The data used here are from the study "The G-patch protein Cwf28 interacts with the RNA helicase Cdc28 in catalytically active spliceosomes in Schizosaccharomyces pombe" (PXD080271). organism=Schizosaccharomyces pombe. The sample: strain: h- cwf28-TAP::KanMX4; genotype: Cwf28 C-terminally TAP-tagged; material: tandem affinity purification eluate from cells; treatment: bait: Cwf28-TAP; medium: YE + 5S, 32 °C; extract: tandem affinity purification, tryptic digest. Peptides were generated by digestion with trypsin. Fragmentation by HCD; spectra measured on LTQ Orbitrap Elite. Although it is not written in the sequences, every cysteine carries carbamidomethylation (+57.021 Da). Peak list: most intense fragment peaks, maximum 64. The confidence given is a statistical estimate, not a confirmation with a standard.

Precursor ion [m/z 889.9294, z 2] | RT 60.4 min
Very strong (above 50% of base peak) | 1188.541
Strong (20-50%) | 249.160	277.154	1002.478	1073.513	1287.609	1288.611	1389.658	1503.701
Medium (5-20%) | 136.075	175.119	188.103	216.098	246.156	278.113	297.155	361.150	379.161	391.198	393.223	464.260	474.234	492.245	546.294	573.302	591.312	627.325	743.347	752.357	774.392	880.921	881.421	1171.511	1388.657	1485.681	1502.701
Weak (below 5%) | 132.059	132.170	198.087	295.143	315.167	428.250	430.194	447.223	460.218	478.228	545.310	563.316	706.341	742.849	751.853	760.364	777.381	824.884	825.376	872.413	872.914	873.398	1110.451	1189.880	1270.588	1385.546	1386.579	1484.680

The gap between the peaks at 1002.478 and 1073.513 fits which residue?
The peaks are 71.035 apart, matching alanine (A) with residue mass 71.037.

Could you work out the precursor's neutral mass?
1777.844 Da = 2 × (m/z − 1.00728).

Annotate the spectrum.
- Imm-Y, 136.075
- y1+, 175.119
- NT-CO internal, 188.103
- NT-H2O internal, 198.087
- NT internal, 216.098
- y2+, 246.156
- a2+, 249.160
- b2+, 277.154
- YN internal, 278.113
- NTV-H2O internal, 297.155
- NTV internal, 315.167
- YNT-H2O internal, 361.150
- YNT internal, 379.161
- b3+, 391.198
- y3+, 393.223
- NTVD internal, 430.194
- y4+, 464.260
- b4-H2O+, 474.234
- YNTV internal, 478.228
- b4+, 492.245
- a5+, 563.316
- b5-H2O+, 573.302
- b5+, 591.312
- y5+, 627.325
- b6+, 706.341
- y13-H2O++, 742.849
- y13-NH3++, 743.347
- y13++, 751.853
- y13++ M+1, 752.357
- y6+, 774.392
- b7+, 777.381
- p-H2O++, 880.921
- p-NH3++, 881.421
- y8+, 1002.478
- y9+, 1073.513
- y10-NH3+, 1171.511
- y10+, 1188.541
- y11-NH3+, 1270.588
- y11+, 1287.609
- y11+ M+1, 1288.611
- y12+, 1388.657
- y12+ M+1, 1389.658
- y13-H2O+, 1484.680
- y13-NH3+, 1485.681
- y13+, 1502.701
- y13+ M+1, 1503.701

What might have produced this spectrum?
LYNTVDANNFYAFAR
How sure: near certain, 99%

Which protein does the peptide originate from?
Pre-mRNA-splicing factor cwf10 (cwf10, O94316), residues 495 to 509.